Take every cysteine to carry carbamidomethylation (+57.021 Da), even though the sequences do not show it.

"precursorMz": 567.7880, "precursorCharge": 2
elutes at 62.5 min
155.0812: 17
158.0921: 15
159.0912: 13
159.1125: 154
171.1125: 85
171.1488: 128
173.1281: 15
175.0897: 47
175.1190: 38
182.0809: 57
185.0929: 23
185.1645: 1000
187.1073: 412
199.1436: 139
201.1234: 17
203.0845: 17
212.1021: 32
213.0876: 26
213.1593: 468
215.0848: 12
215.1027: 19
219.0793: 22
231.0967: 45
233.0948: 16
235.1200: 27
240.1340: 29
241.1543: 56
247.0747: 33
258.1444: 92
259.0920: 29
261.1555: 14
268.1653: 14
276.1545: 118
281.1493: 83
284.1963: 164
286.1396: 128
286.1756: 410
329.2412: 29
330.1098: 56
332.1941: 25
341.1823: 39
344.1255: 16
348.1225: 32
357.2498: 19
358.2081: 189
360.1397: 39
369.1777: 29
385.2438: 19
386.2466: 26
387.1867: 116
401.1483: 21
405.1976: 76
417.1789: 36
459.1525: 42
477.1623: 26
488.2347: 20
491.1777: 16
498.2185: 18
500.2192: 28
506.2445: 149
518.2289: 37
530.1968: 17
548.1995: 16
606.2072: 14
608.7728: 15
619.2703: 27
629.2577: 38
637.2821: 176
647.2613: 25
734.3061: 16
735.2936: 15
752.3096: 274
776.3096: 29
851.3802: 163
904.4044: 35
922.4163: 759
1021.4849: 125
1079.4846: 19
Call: IVAVDMTEEK (confident, 99%)
Elemental formula: C48H83N11O18S | Calculated mass: 1133.5638 Da | Precursor mass error: -2.1 ppm | Backbone bonds with an ion: 8 of 9 | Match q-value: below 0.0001 | Taxon: Ruegeria pomeroyi | Order not fixed by the main ion series: E9-K10
Ions assigned:
171.1125 → internal VA
185.1645 → a2
187.1073 → internal VD-CO
213.0876 → internal TE-H2O
213.1593 → b2
215.0848 → internal MT-H2O
215.1027 → internal VD
219.0793 → internal DM-CO
231.0967 → internal TE
233.0948 → internal MT
247.0747 → internal DM
258.1444 → y2-H2O
259.0920 → internal EE
276.1545 → y2
284.1963 → b3
286.1396 → internal AVD
330.1098 → internal DMT-H2O
348.1225 → internal DMT
360.1397 → internal TEE
387.1867 → y3-H2O
405.1976 → y3
417.1789 → internal AVDM
477.1623 → internal DMTE
488.2347 → y4-H2O
491.1777 → internal MTEE
506.2445 → y4
619.2703 → y5-H2O
637.2821 → y5
734.3061 → y6-H2O
752.3096 → y6
851.3802 → y7
904.4044 → y8-H2O
922.4163 → y8
1021.4849 → y9

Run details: The study covers Alteromonas macleodii and Ruegeria pomeroyi DSS-3. Sample details: strain: DSS-3; material: cells; medium: acetate. The proteins had been digested by trypsin. Run on Orbitrap Fusion.